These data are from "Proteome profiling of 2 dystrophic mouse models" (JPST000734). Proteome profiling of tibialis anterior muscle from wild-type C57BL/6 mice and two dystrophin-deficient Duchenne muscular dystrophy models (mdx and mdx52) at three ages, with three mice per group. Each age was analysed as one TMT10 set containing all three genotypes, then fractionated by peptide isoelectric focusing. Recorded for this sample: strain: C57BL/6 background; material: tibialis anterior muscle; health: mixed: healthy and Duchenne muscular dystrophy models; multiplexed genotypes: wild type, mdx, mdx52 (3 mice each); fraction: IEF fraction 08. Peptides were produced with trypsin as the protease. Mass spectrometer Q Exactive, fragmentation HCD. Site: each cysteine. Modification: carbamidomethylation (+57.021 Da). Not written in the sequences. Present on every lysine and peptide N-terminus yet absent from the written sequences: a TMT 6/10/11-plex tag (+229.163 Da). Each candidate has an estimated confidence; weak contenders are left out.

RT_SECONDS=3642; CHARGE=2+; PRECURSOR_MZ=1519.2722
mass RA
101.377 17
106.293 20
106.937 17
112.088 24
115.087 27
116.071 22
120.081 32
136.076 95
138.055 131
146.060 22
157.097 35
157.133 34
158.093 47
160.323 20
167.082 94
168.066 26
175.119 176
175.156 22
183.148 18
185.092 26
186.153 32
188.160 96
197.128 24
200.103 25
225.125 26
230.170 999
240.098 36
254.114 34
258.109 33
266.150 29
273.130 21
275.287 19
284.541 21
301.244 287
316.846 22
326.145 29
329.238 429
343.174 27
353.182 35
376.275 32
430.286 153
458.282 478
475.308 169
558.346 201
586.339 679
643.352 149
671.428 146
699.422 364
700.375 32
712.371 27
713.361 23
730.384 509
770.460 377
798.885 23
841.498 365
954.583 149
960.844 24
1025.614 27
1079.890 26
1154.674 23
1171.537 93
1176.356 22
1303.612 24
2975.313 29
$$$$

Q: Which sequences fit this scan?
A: VEQIAAIAQELNELDYYDSPSVNAR
P(correct): 0.99

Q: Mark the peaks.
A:
| m/z | ion |
|---|---|
| 112.088 | R-NH3 immonium |
| 136.076 | Y immonium |
| 157.097 | int(SP-CO) |
| 158.093 | y1-NH3 |
| 167.082 | int(SP-H2O) |
| 175.119 | y1 |
| 185.092 | int(SP) |
| 200.103 | int(AQ) |
| 230.170 | whole tag |
| 240.098 | int(EQ-H2O) |
| 258.109 | int(EQ) |
| 301.244 | a1 |
| 329.238 | b1 |
| 343.174 | y3-NH3 |
| 430.286 | a2 |
| 458.282 | b2 |
| 558.346 | a3 |
| 586.339 | b3 |
| 643.352 | y6 |
| 671.428 | a4 |
| 699.422 | b4 |
| 712.371 | y7-H2O |
| 713.361 | y7-NH3 |
| 730.384 | y7 |
| 770.460 | b5 |
| 841.498 | b6 |
| 954.583 | b7 |
| 1025.614 | b8 |
| 1171.537 | y10 |

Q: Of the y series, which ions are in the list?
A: y1, y6, y7 and y10.